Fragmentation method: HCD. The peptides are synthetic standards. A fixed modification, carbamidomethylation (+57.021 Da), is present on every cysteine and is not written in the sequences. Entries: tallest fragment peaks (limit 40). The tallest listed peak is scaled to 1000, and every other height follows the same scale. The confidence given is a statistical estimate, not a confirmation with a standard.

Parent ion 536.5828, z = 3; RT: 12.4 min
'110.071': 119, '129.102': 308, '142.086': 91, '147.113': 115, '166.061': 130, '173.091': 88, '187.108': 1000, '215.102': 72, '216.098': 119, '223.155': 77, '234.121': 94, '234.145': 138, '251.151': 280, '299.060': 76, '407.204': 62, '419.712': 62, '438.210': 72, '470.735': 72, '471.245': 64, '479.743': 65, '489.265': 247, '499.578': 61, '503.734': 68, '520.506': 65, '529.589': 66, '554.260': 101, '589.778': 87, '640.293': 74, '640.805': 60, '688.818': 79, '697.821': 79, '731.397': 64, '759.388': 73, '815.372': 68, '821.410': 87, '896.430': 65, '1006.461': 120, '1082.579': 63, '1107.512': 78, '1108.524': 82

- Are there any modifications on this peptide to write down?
  None.

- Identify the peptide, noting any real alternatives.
  * DVNTATCDKNPSASK | 0.99

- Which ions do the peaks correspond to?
  y1-18 = 129.102, y1 = 147.113, int TA = 173.091, a2 = 187.108, b2 = 215.102, int NT = 216.098, y2 = 234.145, y5 = 489.265, y9(2+) = 503.734, y10(2+) = 554.260, y11(2+) = 589.778, y12(2+) = 640.293, y13-17(2+) = 688.818, y7 = 731.397, y9 = 1006.461, y10 = 1107.512, y10+i = 1108.524

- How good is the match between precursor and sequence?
  Calculated m/z: 536.5825; error: +0.5 ppm.

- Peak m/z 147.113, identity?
  The ion y1 gives the peak at m/z 147.113; it corresponds to the last residue (K), charge 1+.

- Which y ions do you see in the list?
  y1, y2, y5, y7, y9, y10, y11 and y12.

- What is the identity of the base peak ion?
  m/z 187.108 is due to a2, that is, the first 2 residues (DV), charge 1+, minus CO.